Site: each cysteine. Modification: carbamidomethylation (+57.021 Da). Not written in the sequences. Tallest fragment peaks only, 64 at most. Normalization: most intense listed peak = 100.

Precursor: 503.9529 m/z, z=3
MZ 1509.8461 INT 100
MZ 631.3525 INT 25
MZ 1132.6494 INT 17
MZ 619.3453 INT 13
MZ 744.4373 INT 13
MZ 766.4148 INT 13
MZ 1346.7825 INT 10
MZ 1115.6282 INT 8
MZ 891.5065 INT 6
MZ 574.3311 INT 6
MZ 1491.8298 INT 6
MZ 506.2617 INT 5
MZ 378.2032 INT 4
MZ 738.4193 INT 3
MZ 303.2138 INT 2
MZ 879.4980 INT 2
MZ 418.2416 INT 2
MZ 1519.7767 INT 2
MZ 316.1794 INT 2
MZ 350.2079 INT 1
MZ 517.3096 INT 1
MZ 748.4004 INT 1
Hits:
1) YK(hib)QIFLGGVDKR (likely, 75%)
Matched peaks:
MZ 1509.8461 INT 100 "p"
MZ 631.3525 INT 25 "y6"
MZ 1132.6494 INT 17 "y10"
MZ 619.3453 INT 13 "b4"
MZ 744.4373 INT 13 "y7"
MZ 766.4148 INT 13 "b5"
MZ 1346.7825 INT 10 "y11"
MZ 1115.6282 INT 8 "y10-NH3"
MZ 891.5065 INT 6 "y8"
MZ 574.3311 INT 6 "y5"
MZ 1491.8298 INT 6 "?"
MZ 506.2617 INT 5 "b3"
MZ 378.2032 INT 4 "b2"
MZ 738.4193 INT 3 "a5"
MZ 303.2138 INT 2 "y2"
MZ 879.4980 INT 2 "b6"
MZ 418.2416 INT 2 "y3"
MZ 1519.7767 INT 2 "?"
MZ 316.1794 INT 2 "y6++"
MZ 350.2079 INT 1 "a2"
MZ 517.3096 INT 1 "y4"
MZ 748.4004 INT 1 "b5-H2O"

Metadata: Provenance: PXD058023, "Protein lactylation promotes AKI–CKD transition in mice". The material is from Mus musculus. The sample: material: kidney. Digest: trypsin. MS used: timsTOF Pro. Peaks come from MaxQuant's processed lists, in which most multiply charged fragments are given as 1+.